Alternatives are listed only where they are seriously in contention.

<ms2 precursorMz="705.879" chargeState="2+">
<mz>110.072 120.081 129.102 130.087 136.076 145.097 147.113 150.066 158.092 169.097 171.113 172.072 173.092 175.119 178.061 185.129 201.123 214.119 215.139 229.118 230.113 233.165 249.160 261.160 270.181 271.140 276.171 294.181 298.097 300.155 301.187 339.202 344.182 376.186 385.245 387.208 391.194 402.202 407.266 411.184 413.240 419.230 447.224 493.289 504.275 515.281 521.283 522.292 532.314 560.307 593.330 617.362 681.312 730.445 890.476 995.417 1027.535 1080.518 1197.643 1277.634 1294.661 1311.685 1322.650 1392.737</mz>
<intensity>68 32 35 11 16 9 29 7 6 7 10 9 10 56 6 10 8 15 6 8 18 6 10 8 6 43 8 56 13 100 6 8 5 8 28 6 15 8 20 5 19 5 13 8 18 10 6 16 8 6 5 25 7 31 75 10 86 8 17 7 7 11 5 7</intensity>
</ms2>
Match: VNGLHC(cam)ILITDR
Assignment confidence: 99%
Other candidates: none close
Modified residues: carbamidomethylation on C6
Calculated monoisotopic mass: 1409.7449 Da
Matched intensity: 47%
Backbone bonds with an ion: 10 of 11
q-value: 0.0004
Peak identities: immonium H = 110.072; y1-17 = 158.092; internal-GL = 171.113; internal-NG = 172.072; y1 = 175.119; b2 = 214.119; internal-IT = 215.139; b3 = 271.140; internal-HC(cam) = 298.097; internal-C(cam)IL = 387.208; y3 = 391.194; internal-LHC(cam) = 411.184; a5 = 493.289; y4 = 504.275; b5 = 521.283; y5 = 617.362; b6 = 681.312; y6 = 730.445; y7 = 890.476; y8 = 1027.535; y10 = 1197.643; y11-17 = 1294.661; y11 = 1311.685

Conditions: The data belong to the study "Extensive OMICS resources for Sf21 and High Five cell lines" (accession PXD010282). The study covers Spodoptera frugiperda and Trichoplusia ni. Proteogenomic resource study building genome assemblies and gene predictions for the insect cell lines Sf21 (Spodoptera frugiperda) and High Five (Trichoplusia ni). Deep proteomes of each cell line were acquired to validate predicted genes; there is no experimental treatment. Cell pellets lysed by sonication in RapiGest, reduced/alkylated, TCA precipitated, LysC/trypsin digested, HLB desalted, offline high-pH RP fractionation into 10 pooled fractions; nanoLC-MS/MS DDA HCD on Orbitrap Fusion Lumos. Sample details: strain: Sf21; material: cells; extract: tryptic peptides, high pH reversed-phase prefractionated; method: MaxQuant Andromeda peak list, HCD FTMS. The enzyme used for digestion was trypsin. These are deconvoluted peaks, so an ion of higher charge, the precursor included, can appear at its 1+ m/z.